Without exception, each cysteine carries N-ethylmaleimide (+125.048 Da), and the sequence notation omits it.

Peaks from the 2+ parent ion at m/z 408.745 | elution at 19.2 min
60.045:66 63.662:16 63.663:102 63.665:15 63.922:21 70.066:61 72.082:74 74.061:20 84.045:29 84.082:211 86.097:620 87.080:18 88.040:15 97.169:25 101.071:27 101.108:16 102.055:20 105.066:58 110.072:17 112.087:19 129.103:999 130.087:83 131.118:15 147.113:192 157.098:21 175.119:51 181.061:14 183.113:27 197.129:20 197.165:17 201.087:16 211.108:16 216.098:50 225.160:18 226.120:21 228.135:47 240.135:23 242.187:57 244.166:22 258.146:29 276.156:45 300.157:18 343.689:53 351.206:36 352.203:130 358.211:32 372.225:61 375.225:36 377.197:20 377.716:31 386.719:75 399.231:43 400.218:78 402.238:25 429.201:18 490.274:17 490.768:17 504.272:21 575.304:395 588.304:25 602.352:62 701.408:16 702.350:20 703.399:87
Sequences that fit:
1) LKAEVEK | firm
PTMs: none; Formula: C36H65N9O12; Calculated monoisotopic mass: 815.4753 Da; Explained intensity: 70%; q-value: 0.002; Species: Drosophila melanogaster; Order not fixed by the main ion series: none
Fragment annotation:
72.082 V immonium
84.045 E-H2O immonium
84.082 K-NH3 immonium
86.097 L/I immonium
101.108 K immonium
102.055 E immonium
129.103 y1-H2O
130.087 y1-NH3
147.113 y1
201.087 int AE
225.160 b2-NH3
242.187 b2
258.146 y2-H2O
276.156 y2
300.157 int AEV
343.689 y6-NH3++
352.203 y6++
375.225 y3
429.201 int AEVE
504.272 y4
575.304 y5
703.399 y6

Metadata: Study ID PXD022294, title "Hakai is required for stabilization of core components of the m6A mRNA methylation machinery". Origin (species): Drosophila melanogaster. Experimental condition: strain: S2R+; material: cells; genotype: control knockdown (lacZ dsRNA). The peptides come from proteins digested with trypsin. The peptide ions were fragmented by HCD; the mass spectrometer was Q Exactive Plus.